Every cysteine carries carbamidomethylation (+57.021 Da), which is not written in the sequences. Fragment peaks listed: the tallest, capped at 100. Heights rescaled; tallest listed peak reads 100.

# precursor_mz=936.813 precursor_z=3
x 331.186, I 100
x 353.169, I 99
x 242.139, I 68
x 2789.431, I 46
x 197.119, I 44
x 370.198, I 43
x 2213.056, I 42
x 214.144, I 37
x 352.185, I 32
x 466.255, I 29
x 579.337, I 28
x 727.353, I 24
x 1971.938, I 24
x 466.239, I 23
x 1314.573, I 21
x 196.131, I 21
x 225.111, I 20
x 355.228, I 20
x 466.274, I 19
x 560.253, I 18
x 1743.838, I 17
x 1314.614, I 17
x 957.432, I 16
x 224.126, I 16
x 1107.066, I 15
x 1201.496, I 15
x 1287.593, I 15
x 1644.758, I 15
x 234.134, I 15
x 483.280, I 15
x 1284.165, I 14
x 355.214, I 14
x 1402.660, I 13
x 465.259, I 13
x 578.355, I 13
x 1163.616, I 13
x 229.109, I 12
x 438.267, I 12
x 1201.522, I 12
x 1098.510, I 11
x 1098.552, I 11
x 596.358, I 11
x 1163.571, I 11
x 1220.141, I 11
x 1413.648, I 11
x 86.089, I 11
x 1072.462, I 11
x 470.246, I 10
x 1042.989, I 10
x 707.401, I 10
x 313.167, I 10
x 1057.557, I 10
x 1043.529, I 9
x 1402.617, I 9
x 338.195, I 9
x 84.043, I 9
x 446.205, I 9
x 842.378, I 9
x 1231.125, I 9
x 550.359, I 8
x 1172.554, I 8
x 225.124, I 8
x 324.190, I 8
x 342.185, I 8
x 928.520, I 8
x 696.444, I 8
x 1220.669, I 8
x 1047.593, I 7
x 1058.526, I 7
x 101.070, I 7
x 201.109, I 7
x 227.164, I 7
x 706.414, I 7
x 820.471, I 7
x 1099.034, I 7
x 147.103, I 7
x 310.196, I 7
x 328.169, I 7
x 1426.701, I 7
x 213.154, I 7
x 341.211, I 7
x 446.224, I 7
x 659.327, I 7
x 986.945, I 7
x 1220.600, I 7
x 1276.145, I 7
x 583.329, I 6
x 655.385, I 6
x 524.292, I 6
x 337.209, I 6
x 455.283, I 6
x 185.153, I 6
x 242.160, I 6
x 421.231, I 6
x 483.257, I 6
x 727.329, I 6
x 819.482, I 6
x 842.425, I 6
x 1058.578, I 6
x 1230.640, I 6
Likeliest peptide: QLQLIQLVEVLEDDDERLVNDPSK
Chance of being right: 0.99
Modified residues: none
Calculated mass: 2807.4553 Da
Backbone bonds with an ion: 13 of 23
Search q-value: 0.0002
Stretches of unproven order: Q1-L2, Q6-L7, V8-E9, L11-E12, R17-L18, V19-N20, D21-K24
Assigned peaks: 2213.06 y19, 1971.94 y17, 466.27 b4-NH3, 1743.84 y15, 1107.07 y19(2+), 1287.59 y11, 1644.76 y14, 1284.17 y22(2+), 1402.66 y12, 578.36 b5-H2O, 1098.55 y19-NH3(2+), 1163.57 y20(2+), 1220.14 y21(2+), 707.40 b6-NH3, 1057.56 y9, 84.04 Imm-E-H2O, 1231.13 b21-NH3(2+), 225.12 b2-NH3, 928.52 y8, 101.07 a1, 706.41 b6-H2O, 446.22 y4, 659.33 y6, 1230.64 b21-H2O(2+)

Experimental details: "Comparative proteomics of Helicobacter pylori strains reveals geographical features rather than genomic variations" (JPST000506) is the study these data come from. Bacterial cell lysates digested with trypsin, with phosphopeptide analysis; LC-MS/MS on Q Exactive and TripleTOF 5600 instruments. Protein digestion was performed with trypsin.